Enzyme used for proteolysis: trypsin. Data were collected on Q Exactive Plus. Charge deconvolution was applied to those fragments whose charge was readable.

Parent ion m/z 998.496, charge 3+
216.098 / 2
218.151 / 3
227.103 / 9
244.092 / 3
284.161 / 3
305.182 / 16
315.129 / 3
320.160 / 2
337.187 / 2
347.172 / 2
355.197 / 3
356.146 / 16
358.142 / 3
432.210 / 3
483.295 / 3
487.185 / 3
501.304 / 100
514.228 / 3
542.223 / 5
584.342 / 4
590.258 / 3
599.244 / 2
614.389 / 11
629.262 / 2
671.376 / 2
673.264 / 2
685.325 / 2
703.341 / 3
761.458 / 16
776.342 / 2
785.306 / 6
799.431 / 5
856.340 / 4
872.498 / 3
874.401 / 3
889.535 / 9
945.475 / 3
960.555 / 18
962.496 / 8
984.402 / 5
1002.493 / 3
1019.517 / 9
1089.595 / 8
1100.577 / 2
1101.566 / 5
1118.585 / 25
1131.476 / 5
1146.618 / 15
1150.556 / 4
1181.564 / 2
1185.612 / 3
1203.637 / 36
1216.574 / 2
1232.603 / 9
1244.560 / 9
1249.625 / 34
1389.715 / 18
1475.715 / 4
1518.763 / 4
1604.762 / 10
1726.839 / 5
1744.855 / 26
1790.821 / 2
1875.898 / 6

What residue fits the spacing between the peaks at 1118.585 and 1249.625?
The gap comes to 131.040. The residue that fits is methionine (M), residue mass 131.040.

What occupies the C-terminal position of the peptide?
Lysine, symbol K.

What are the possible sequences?
1) VKNELSQYGVMPEEWGGEAQFIPVSAK, probability 0.99

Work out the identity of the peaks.
218.151 -> y2; 305.182 -> y3; 501.304 -> y5; 614.389 -> y6; 761.458 -> y7; 960.555 -> y9; 1089.595 -> y10; 1146.618 -> y11; 1203.637 -> y12; 1389.715 -> y13; 1518.763 -> y14; 1744.855 -> y16; 1875.898 -> y17; 584.342 -> b5; 671.376 -> b6; 799.431 -> b7; 962.496 -> b8; 1019.517 -> b9; 1118.585 -> b10; 1249.625 -> b11; 1475.715 -> b13; 1604.762 -> b14; 483.295 -> y5-H2O; 1726.839 -> y16-H2O; 284.161 -> b5-NH3^2; 945.475 -> b8-NH3; 1002.493 -> b9-NH3; 1100.577 -> b10-H2O; 1101.566 -> b10-NH3; 1232.603 -> b11-NH3; 216.098 -> int SQ; 227.103 -> int PE; 244.092 -> int NE; 315.129 -> int GGEA; 320.160 -> int YGV; 347.172 -> int AQF; 355.197 -> int PVSA; 356.146 -> int PEE; 358.142 -> int MPE; 487.185 -> int MPEE; 542.223 -> int PEEW; 599.244 -> int PEEWG